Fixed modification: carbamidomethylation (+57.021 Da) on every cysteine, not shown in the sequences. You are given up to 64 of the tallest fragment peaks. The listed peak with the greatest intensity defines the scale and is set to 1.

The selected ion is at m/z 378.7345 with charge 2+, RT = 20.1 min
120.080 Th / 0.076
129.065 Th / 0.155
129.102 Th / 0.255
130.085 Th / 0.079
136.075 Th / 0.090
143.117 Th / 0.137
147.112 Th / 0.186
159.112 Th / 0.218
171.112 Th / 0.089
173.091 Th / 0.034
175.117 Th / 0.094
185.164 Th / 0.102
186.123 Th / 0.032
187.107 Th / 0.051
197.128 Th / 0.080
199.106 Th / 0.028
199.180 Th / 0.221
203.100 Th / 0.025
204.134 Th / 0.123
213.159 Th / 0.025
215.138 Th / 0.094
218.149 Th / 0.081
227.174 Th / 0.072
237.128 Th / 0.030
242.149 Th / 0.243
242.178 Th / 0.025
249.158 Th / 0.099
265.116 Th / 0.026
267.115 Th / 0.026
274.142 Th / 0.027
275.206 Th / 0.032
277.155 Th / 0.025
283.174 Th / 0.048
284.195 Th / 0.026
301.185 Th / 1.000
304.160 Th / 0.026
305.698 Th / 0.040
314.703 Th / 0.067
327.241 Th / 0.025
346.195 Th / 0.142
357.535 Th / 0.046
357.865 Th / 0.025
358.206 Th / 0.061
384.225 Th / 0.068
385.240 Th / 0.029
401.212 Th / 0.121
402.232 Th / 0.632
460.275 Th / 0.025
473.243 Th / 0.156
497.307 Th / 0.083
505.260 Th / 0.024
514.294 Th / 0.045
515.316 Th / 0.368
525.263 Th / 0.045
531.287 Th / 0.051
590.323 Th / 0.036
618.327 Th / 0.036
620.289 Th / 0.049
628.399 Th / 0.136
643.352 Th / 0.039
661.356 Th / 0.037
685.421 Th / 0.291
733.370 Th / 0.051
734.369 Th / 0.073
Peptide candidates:
- AGLITPGK [0.99]
Calculated monoisotopic mass: 755.4541 Da | Explained intensity: 70% | Backbone bonds with an ion: 7 of 7 | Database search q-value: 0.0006 | Protein match: Bifunctional L-3-cyanoalanine synthase/cysteine synthase (cysl-2, O45679) | Residues the ladder does not order: none
Annotated peaks: y_1 at 147.112 | y_2 at 204.134 | y_3 at 301.185 | y_4 at 402.232 | y_5 at 515.316 | y_6 at 628.399 | y_6 2+ at 314.703 | y_7 at 685.421 | b_2 at 129.065 | b_3 at 242.149 | y_1-H2O at 129.102 | y_1-NH3 at 130.085 | y_2-H2O at 186.123 | y_2-NH3 at 187.107 | y_3-H2O at 283.174 | y_4-H2O at 384.225 | y_5-H2O at 497.307 | y_5-H2O 2+ at 249.158 | y_6-H2O 2+ at 305.698 | internal GL-CO at 143.117 | internal GL at 171.112 | internal IT-H2O at 197.128 | internal TP at 199.106 | internal LI-CO at 199.180 | internal IT at 215.138 | internal LI at 227.174 | internal GLI at 284.195 | internal GLIT at 385.240

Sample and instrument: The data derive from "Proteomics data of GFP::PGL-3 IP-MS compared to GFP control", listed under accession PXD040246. The sample comes from Caenorhabditis elegans. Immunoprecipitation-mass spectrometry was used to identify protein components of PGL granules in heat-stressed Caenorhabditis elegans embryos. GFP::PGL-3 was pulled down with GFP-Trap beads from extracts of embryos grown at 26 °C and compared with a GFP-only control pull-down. Conditions of this sample: material: embryos; treatment: heat stress (26 °C); extract: GFP-Trap immunoprecipitation. Proteins were cut into peptides with trypsin. The measurements used Orbitrap Exploris 480 as the mass spectrometer and HCD for fragmentation.